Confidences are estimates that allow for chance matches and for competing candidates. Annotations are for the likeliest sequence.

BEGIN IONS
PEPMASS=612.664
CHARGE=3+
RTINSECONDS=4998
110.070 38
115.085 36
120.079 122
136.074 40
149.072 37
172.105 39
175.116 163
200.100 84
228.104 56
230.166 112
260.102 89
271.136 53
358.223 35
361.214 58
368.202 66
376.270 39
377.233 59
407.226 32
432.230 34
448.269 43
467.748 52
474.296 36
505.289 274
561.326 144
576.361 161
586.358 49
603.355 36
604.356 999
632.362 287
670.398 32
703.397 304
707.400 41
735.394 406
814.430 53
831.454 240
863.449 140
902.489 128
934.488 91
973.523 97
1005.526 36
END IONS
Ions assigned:
* 175.116 = y1
* 361.214 = y3
* 474.296 = y4
* 561.326 = y5
* 632.362 = y6
* 703.397 = y7
* 831.454 = y8
* 902.489 = y9
* 973.523 = y10
* 377.233 = b1
* 448.269 = b2
* 505.289 = b3
* 604.356 = b4
* 735.394 = b5
* 863.449 = b6
* 934.488 = b7
* 1005.526 = b8
* 172.105 = y3-H2O^2
* 814.430 = y8-NH3
* 407.226 = y8-H2O^2
* 576.361 = a4
* 707.400 = a5
* 200.100 = internal QA
* 260.102 = internal MQ
* 271.136 = internal QAA
* 120.079 = immonium F
* 230.166 = intact tag
Sequences that fit:
  [TMT6plex]-FAGVMQAAQAASISVR | 99%
Modified residues: a TMT 6/10/11-plex tag on the N-terminus | Monoisotopic mass: 1834.9926 Da | Matched intensity: 89% | Source protein: Hydroxymethylglutaryl-CoA lyase, mitochondrial (Hmgcl, P38060) | Position in protein: 150-165 | Taxon: Mus musculus

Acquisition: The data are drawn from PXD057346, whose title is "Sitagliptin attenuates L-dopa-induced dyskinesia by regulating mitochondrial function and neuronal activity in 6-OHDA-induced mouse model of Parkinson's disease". Source species: Mus musculus. Experimental condition: run type: fraction series; material: striatum; mixed conditions: vehicle + L-dopa and sitagliptin + L-dopa; fraction: fraction 05. Protein cleavage by trypsin. Acquired on Orbitrap Exploris 240 with HCD.